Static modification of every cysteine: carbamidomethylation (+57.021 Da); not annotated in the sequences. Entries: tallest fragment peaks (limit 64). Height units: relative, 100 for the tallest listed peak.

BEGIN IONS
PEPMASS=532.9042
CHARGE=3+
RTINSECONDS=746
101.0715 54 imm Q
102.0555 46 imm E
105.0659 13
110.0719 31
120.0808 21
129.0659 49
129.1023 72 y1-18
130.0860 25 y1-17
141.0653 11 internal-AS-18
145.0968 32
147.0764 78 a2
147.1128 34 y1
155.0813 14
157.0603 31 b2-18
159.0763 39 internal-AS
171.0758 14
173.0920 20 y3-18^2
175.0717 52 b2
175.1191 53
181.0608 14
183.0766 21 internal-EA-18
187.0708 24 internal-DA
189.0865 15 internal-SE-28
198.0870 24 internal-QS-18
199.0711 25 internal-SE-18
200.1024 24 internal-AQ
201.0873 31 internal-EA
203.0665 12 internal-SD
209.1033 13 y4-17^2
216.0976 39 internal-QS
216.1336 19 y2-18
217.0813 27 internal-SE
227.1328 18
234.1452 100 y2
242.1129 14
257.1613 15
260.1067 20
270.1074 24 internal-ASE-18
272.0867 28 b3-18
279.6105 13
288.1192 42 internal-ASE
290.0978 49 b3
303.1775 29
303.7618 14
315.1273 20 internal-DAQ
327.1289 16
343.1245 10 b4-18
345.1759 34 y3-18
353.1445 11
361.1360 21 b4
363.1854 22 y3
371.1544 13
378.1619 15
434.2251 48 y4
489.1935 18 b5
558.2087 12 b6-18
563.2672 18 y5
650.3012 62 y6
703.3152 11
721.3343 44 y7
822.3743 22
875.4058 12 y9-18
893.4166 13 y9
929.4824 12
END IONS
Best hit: SSDAQSQATASEAESK (very strong)
Explained intensity: 74%; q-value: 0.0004; Protein match: Opsin Rh1 (ninaE, P06002); Protein's organism: Drosophila melanogaster; Residues the ladder does not order: S6-Q7, A8-T9

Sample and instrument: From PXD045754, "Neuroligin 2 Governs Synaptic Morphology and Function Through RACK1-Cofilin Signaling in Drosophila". The sample under study is from Drosophila melanogaster. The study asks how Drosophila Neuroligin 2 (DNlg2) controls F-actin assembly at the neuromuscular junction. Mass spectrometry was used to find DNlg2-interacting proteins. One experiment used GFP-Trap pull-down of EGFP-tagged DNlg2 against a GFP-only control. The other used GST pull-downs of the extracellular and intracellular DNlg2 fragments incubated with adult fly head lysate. Proteolysis was carried out with trypsin. Data were collected with HCD fragmentation on Q Exactive.